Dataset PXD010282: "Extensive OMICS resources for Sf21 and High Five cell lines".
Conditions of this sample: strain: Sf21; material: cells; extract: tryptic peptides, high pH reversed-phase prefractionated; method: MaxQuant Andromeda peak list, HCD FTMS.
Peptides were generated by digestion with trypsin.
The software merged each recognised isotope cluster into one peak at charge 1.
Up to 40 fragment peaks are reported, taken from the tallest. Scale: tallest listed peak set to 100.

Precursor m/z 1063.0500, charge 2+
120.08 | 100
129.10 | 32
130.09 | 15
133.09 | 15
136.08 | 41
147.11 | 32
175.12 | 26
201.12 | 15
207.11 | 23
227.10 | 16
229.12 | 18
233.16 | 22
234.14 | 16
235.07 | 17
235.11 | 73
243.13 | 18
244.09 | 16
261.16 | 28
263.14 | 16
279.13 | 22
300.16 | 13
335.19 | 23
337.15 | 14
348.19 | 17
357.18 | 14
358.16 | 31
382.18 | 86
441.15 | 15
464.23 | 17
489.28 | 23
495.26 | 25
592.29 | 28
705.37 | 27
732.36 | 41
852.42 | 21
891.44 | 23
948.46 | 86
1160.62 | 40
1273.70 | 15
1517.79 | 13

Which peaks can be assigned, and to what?
120.08 = immonium F | 129.10 = y1-H2O+ | 130.09 = y1-NH3+ | 136.08 = immonium Y | 147.11 = y1+ | 201.12 = int. LD-CO | 207.11 = a2+ | 229.12 = int. LD | 233.16 = int. FI-CO | 234.14 = y2+ | 235.11 = b2+ | 243.13 = int. EL | 244.09 = int. GGE | 261.16 = int. FI | 300.16 = int. GEL | 335.19 = y3+ | 357.18 = int. LGGE | 358.16 = int. LDE | 382.18 = b3+ | 464.23 = y4+ | 489.28 = int. FILD | 495.26 = b4+ | 592.29 = y5+ | 705.37 = y6+ | 852.42 = b7+ | 891.44 = y8+ | 948.46 = y9+ | 1160.62 = y11+ | 1273.70 = y12+

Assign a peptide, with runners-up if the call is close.
AYFILDELVLGGELQETSK (highly likely, 90%)

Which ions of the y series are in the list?
y1, y2, y3, y4, y5, y6, y8, y9, y11 and y12.

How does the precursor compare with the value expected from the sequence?
m/z calculated: 1063.0568. Resulting error: -6.4 ppm.